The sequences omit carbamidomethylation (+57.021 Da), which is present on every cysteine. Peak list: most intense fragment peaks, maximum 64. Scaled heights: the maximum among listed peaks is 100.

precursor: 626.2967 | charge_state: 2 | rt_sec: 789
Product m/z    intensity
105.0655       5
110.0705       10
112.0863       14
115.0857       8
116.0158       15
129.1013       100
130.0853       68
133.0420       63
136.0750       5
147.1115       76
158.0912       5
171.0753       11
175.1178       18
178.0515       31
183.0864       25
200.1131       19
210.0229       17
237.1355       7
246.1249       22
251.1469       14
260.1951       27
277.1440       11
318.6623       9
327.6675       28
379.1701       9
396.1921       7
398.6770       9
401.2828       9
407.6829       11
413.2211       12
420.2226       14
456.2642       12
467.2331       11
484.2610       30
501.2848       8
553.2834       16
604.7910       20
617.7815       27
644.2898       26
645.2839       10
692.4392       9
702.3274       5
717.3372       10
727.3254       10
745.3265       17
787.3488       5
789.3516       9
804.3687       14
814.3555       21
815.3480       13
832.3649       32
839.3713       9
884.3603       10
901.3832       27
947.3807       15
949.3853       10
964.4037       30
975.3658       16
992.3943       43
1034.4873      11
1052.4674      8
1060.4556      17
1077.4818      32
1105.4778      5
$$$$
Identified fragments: 112.0863 = imm. R-NH3; 129.1013 = y1-H2O+; 130.0853 = y1-NH3+; 133.0420 = imm. C(cam); 147.1115 = y1+; 200.1131 = b1+; 260.1951 = y2+; 396.1921 = b3-NH3+; 407.6829 = b7-H2O++; 413.2211 = b3+; 420.2226 = y3+; 456.2642 = a4+; 467.2331 = b4-NH3+; 484.2610 = b4+; 617.7815 = p-NH3++; 644.2898 = b5+; 717.3372 = a6+; 727.3254 = b6-H2O+; 745.3265 = b6+; 804.3687 = a7+; 814.3555 = b7-H2O+; 815.3480 = b7-NH3+; 832.3649 = b7+; 839.3713 = y7+; 964.4037 = a8+; 975.3658 = b8-NH3+; 992.3943 = b8+; 1052.4674 = y9+; 1077.4818 = a9+; 1105.4778 = b9+
ID: [Carbamyl]-RVNACTSCIK (fairly confident)
Modified residues: carbamylation on the N-terminus; Chemical formula: C48H86N18O17S2; Monoisotopic mass: 1250.5860 Da; Precursor mass error: -5.7 ppm

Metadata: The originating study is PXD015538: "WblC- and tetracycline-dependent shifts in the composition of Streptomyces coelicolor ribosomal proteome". Species of origin: Streptomyces coelicolor A3(2). Sample details: strain: A3(2); material: 70S ribosome fraction; genotype: wild type; treatment: untreated. Proteins were subjected to digestion with trypsin. Note that the data were acquired on Q Exactive with HCD fragmentation.